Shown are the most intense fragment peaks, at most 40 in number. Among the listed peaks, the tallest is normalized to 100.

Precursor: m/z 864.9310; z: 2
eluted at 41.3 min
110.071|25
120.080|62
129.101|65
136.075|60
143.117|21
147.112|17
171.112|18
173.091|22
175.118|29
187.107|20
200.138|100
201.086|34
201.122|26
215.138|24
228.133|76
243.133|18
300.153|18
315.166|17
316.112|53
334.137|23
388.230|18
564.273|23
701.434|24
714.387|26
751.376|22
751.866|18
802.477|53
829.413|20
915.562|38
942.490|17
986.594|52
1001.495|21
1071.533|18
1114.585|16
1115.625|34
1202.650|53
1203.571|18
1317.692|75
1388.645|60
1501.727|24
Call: NIIGEMELDHTLTSR
Est. probability: 0.99
PTMs: none
Elemental formula: C72H121N21O26S
Calculated monoisotopic mass: 1727.8512 Da
Precursor error: -2.2 ppm
Share of listed intensity explained: 32%
Backbone bonds with an ion: 7 of 14
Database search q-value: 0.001
Neutral mass: 1727.847 Da
Order not shown by the fragments: N1-I2, G4-M6, H10-S14
Labelled peaks: 110.071: imm. H, 175.118: y1, 200.138: a2, 228.133: b2, 300.153: int(IGE), 714.387: y6, 751.376: y13²⁺, 829.413: y7, 942.490: y8, 1071.533: y9, 1388.645: y12, 1501.727: y13

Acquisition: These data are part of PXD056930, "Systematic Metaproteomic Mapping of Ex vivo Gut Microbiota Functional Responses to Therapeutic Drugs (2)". The sample: organism: human gut metagenome; material: feces (ex vivo cultured gut microbiota). Proteolysis was carried out with trypsin. Spectra from Orbitrap Exploris 480, fragmentation method HCD.